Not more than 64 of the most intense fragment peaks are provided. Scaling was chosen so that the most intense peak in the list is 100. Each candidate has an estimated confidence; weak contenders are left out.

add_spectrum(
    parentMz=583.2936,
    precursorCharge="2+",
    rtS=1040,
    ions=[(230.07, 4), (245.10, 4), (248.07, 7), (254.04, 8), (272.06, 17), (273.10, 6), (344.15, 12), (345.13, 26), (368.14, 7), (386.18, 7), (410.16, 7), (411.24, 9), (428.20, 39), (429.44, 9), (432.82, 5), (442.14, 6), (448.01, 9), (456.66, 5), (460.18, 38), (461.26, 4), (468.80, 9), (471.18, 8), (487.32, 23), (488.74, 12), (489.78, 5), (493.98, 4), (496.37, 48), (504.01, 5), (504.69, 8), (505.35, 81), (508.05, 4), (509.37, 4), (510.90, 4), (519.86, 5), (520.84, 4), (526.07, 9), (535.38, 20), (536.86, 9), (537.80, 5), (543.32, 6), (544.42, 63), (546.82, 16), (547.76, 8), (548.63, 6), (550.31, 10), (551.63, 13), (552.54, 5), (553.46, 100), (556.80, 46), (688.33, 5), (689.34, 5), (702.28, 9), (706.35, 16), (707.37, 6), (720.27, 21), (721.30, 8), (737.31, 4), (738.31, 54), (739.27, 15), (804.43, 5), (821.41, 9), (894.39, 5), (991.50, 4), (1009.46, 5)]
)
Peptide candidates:
- [TMT6plex]-DDYDRPR, 99%
Modified residues: a TMT 6/10/11-plex tag on the N-terminus; Molecular formula: C46[13C]4H77N14[15N]O17; Monoisotopic mass: 1164.5726 Da; Cleavages seen: 6 of 6; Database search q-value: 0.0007; Measured neutral mass: 1164.573 Da; Residues whose order the peaks leave open: none
Assigned peaks: 254.04 y2-H2O; 272.06 y2; 345.13 b1; 410.16 y3-H2O; 411.24 y3-NH3 or y6(2+); 428.20 y3; 442.14 b2-H2O; 460.18 b2; 461.26 b2+i; 496.37 b6(2+); 543.32 y4; 688.33 y5-H2O; 706.35 y5; 707.37 y5+i; 720.27 b4-H2O; 721.30 b4-H2O+i; 738.31 b4; 739.27 b4+i; 821.41 y6; 894.39 b5; 991.50 b6

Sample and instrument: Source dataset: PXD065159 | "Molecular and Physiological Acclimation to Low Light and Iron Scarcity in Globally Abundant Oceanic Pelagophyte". The material is from Pelagomonas calceolata. Sample conditions: strain: CCMP1756; material: cells; medium: Aquil synthetic seawater; mixed conditions: iron replete, deplete and resupply at high and low light, day and night, plus pooled reference; fraction: 3. Cleaved with trypsin. Fragmentation was carried out by CID, with LTQ Orbitrap Velos as the instrument. Fragment tolerance: 0.5 m/z.